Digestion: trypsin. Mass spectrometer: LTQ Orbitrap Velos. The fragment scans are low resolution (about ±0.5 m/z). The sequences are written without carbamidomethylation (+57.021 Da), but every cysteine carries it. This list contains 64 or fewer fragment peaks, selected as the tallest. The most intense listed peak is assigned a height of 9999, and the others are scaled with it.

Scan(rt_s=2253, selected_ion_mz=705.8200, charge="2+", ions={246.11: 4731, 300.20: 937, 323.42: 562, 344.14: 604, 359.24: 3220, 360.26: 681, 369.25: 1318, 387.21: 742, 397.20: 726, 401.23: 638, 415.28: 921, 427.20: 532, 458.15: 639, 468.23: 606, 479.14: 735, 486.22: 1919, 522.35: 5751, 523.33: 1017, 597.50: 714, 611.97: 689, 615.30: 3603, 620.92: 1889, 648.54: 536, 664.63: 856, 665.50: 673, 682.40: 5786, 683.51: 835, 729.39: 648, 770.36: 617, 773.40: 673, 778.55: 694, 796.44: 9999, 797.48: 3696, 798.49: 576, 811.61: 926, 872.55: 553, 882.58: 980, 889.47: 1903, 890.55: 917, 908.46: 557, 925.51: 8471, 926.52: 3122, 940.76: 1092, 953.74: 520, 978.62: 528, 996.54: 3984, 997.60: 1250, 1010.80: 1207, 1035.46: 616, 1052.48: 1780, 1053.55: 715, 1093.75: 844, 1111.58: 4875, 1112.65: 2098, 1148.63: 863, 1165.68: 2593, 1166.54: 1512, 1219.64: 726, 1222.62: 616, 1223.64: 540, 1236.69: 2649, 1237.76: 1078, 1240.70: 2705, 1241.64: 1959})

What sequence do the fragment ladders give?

The precursor, m/z 705.8200 with charge state 2+, has neutral mass 1409.625 Da.

y ions in order from the C-terminus, measured from water plus a proton (19.018):
y2 246.11: +227.09 = a gap that could be A + R, or K/Q + V, or L/I + N
y3 359.24: +113.13 = L/I
y4 522.35: +163.11 = Y
y5 682.40: +160.05 = C(+57.02)
y6 796.44: +114.04 = N
y7 925.51: +129.07 = E
y8 996.54: +71.03 = A
y9 1111.58: +115.04 = D
y10 1240.70: +129.12 = E
Subtracting the last y ion from MH+: 169.93 = a gap that could be A + V, or G + L/I

b series | from N-terminus | start H+ (1.007):
b? 300.20: +299.19 = a gap that could be L/I + W
b? 415.28: +115.08 = D
b? 486.22: +70.94 = A
b? 615.30: +129.08 = E
b? 729.39: +114.09 = N
b? 889.47: +160.08 = C(+57.02)
b? 1052.48: +163.01 = Y
b? 1165.68: +113.20 = L/I
b? 1236.69: +71.01 = A
Interval from the last b ion to the full peptide (MH+ less H2O): 155.93 = R

Putting the steps together: <gap 169.93>EDAENCYLAR. This is not a full sequence. L stands for leucine or isoleucine, which have the same mass.

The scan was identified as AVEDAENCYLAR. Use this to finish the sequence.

169.93 = AV (calculated 170.106)
The whole peptide comes to 1409.625 Da, against 1409.625 measured.

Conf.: confident
Peak identities: y2 at 246.11, b3 at 300.20, y3 at 359.24, y3 isotope at 360.26, a4 at 387.21, b4-H2O at 397.20, b4 at 415.28, b5-H2O at 468.23, b5 at 486.22, y4 at 522.35, y4 isotope at 523.33, b6 at 615.30, y10²⁺ at 620.92, y5 at 682.40, y5 isotope at 683.51, b7 at 729.39, y6 at 796.44, y6 isotope at 797.48, b8 at 889.47, b8 isotope at 890.55, y7-NH3 at 908.46, y7 at 925.51, y7 isotope at 926.52, y8-H2O at 978.62, y8 at 996.54, y8 isotope at 997.60, b9-NH3 at 1035.46, b9 at 1052.48, b9 isotope at 1053.55, y9 at 1111.58, y9 isotope at 1112.65, b10-NH3 at 1148.63, b10 at 1165.68, b10 isotope at 1166.54, b11-NH3 at 1219.64, y10-H2O at 1222.62, b11 at 1236.69, b11 isotope at 1237.76, y10 at 1240.70, y10 isotope at 1241.64